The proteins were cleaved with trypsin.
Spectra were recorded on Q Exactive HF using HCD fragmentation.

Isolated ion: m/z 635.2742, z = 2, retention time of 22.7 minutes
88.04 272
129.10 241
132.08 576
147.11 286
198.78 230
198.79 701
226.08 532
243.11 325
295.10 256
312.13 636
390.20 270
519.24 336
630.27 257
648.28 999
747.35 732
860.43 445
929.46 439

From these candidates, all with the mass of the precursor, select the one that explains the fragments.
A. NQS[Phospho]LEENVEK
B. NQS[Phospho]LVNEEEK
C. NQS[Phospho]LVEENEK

NQS[Phospho]LVEENEK, option C.

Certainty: 0.99
Fragment ions: 147.11 -> y_1 +K; 390.20 -> y_3 +NE; 519.24 -> y_4 +E; 648.28 -> y_5 +E; 747.35 -> y_6 +V; 860.43 -> y_7 +L; 243.11 -> b_2 +NQ; 129.10 -> y_1-H2O; 630.27 -> y_5-H2O; 929.46 -> y_8-H3PO4; 226.08 -> b_2-NH3; 312.13 -> b_3-H3PO4